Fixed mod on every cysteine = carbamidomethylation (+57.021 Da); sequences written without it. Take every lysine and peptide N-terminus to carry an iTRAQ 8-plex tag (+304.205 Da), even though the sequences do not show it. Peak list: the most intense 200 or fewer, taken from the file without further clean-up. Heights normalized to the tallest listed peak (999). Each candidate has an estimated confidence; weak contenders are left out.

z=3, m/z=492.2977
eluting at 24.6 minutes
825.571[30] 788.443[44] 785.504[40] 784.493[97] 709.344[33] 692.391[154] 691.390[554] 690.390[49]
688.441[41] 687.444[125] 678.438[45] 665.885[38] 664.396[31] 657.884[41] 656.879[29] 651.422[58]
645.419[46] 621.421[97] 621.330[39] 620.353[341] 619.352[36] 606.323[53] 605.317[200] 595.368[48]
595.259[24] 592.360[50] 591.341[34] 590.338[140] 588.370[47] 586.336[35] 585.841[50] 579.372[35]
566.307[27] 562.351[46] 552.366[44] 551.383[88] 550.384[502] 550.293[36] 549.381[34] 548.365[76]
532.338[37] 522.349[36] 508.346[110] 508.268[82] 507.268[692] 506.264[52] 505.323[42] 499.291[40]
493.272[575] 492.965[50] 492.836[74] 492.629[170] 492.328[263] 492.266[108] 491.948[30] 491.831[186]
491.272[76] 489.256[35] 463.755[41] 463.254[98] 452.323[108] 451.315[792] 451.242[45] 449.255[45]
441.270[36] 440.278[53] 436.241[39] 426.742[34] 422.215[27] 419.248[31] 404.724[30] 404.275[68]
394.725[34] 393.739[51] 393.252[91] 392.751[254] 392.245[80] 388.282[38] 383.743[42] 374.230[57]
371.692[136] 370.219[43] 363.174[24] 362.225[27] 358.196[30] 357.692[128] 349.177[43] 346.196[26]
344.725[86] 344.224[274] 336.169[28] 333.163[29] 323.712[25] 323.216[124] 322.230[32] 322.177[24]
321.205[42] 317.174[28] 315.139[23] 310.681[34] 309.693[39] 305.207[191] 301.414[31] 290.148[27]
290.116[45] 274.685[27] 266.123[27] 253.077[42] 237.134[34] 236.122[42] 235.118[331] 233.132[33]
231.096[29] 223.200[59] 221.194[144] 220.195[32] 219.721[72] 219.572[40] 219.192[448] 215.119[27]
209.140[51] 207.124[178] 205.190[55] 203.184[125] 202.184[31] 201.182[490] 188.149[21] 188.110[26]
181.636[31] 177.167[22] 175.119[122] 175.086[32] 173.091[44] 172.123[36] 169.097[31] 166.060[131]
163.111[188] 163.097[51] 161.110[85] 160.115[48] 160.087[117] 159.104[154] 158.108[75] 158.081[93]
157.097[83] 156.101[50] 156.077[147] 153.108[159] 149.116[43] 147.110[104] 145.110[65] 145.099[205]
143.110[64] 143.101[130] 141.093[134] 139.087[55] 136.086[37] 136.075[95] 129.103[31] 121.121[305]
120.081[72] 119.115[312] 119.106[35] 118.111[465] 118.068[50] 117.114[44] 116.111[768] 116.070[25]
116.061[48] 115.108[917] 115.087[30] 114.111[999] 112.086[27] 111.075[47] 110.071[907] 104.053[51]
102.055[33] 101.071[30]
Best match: SDIAPHVK (99%)
PTMs: only the fixed ones
Matched intensity: 47%
Backbone bonds with an ion: 7 of 7
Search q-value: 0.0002
Protein: Translational activator GCN1 (C7M84_016804, A0A423SM26)
Precursor neutral mass: 1473.871 Da
Annotated peaks: 110.071 imm. H, 111.075 imm. H 13C, 114.111 tag reporter, 115.108 tag reporter, 116.111 tag reporter, 117.114 tag reporter, 118.111 tag reporter, 119.106 tag reporter, 119.115 tag reporter, 121.121 tag reporter, 344.224 y3(2+), 344.725 y3(2+) 13C, 392.245 b1, 392.751 y4(2+), 393.252 y4(2+) 13C, 451.315 y1, 463.254 b6(2+), 463.755 b6(2+) 13C, 489.256 b2-H2O, 507.268 b2, 508.268 b2 13C, 550.384 y2, 551.383 y2 13C, 592.360 a3, 620.353 b3, 687.444 y3, 688.441 y3 13C, 691.390 b4, 692.391 b4 13C, 784.493 y4, 788.443 b5

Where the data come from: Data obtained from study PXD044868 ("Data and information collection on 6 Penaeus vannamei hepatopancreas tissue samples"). The sample derives from Penaeus vannamei. Sample details: material: hepatopancreas; treatment: white spot syndrome virus infection; time: 12 h post infection. Digestion: trypsin. Instrument: Q Exactive HF.